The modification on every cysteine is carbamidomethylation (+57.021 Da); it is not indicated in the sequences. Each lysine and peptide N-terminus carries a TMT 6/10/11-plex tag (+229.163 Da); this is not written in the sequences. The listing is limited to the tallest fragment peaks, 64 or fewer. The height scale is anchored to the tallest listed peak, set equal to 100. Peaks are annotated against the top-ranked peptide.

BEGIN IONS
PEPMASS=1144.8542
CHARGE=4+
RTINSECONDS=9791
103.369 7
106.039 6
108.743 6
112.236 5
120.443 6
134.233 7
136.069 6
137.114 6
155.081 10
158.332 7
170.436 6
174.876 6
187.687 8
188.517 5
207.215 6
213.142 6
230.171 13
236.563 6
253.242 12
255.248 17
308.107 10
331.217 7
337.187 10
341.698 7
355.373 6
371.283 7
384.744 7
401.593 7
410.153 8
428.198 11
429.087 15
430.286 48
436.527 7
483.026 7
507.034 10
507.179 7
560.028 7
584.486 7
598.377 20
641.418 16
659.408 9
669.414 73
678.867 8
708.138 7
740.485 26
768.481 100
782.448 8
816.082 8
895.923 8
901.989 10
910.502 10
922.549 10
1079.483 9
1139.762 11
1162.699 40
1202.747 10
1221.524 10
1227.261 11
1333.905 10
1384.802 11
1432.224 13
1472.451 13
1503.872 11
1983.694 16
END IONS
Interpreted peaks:
768.481: b6
669.414: b5
430.286: b2
1162.699: y7
740.485: a6
598.377: b4
641.418: a5
230.171: tag ion
1503.872: y10
428.198: int. PGIC
308.107: int. CF
901.989: y13-17^2+
155.081: int. PG
922.549: b8
910.502: y13^2+
659.408: y3
331.217: b1
Suggested sequence: TVPAAVPGICFLSGGQSEEEASLNLNAMNQVPLHRPWK
Confidence: probable, 90%
Next best: none in contention
Formula: C197[13C]8H325N53[15N]2O59S2
Error: +2.3 ppm
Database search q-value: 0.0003
Precursor neutral mass: 4575.388 Da
Order not shown by the fragments: P3-A4, P7-G8, I9-L25, N26-M28, N29-V31, P32-R35, P36-K38

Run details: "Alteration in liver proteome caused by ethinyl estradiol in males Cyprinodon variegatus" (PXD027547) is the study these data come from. This sample is of Cyprinodon variegatus origin. Sample conditions: run type: fraction series; material: liver; sex: male; TMT mix: 5 ethinyl estradiol 100 ng/L pools and 5 solvent control (DMSO) pools; time: 7 days exposure. Protease: trypsin. The spectra were recorded on LTQ Orbitrap Elite.